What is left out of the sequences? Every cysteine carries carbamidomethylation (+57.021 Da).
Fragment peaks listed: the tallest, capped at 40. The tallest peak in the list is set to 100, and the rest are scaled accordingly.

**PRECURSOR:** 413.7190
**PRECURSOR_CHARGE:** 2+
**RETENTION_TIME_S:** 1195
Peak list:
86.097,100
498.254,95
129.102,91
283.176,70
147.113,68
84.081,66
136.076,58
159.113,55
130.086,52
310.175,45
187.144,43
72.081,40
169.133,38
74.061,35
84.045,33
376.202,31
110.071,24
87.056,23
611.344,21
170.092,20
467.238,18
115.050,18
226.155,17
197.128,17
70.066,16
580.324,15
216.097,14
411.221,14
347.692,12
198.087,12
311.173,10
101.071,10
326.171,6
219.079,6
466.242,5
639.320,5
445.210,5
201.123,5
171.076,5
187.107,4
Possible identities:
1. GGTISTYK (0.99)
Molecular formula: C36H59N9O13
Theoretical neutral mass: 825.4232 Da
Backbone bonds with an ion: 6 of 7
Source protein: Tr-type G domain-containing protein (DPMN_107685, A0A9D4K7C8)
Location: 476-483
Measured neutral mass: 825.423 Da
Peak assignments: 147.11: y1+ | 310.18: y2+ | 411.22: y3+ | 498.25: y4+ | 611.34: y5+ | 115.05: b2+ | 216.10: b3+ | 129.10: y1-H2O+ | 130.09: y1-NH3+ | 347.69: y6-H2O++ | 376.20: y7-H2O++ | 198.09: b3-H2O+ | 311.17: b4-H2O+ | 87.06: a2+ | 201.12: internal IS | 74.06: immonium T | 84.08: immonium K-NH3 | 86.10: immonium L/I | 136.08: immonium Y

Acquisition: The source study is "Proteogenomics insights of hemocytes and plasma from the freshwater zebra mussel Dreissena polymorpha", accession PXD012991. The sample derives from Dreissena polymorpha. Proteolysis was carried out with trypsin. The instrument in this experiment was Q Exactive.